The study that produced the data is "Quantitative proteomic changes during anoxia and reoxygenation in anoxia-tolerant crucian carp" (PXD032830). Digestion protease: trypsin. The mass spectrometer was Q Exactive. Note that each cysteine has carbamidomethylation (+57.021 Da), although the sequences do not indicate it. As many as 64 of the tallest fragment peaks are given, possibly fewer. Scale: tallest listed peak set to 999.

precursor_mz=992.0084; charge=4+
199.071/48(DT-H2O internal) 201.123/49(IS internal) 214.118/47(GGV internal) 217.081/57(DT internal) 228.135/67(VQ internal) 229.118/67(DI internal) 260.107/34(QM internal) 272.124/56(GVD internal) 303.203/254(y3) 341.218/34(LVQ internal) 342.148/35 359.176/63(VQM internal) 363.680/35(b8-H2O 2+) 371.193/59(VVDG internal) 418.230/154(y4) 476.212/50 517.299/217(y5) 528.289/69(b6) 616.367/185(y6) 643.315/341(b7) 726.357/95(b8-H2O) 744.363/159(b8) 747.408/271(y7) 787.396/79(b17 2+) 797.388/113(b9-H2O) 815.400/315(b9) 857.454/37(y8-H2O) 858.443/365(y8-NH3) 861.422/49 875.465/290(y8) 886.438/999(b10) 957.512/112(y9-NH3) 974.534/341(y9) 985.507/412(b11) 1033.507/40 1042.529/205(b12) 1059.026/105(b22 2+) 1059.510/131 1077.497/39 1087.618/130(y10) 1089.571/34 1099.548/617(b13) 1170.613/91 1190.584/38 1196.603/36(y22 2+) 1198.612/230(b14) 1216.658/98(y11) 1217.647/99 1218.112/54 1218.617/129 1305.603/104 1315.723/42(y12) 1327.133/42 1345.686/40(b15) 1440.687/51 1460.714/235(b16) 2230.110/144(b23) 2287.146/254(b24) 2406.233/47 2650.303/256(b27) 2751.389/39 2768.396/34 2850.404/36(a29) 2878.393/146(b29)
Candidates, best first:
#1 RGTGGVDTAAVGGVFDISNADRLGFSEVELVQMVVDGVK (0.99)
Mass error: +1.1 ppm
Intensity explained: 88%
Backbone bonds with an ion: 25 of 38
Residues the ladder does not order: R1-V6, S18-R22, F25-E27, G37-K39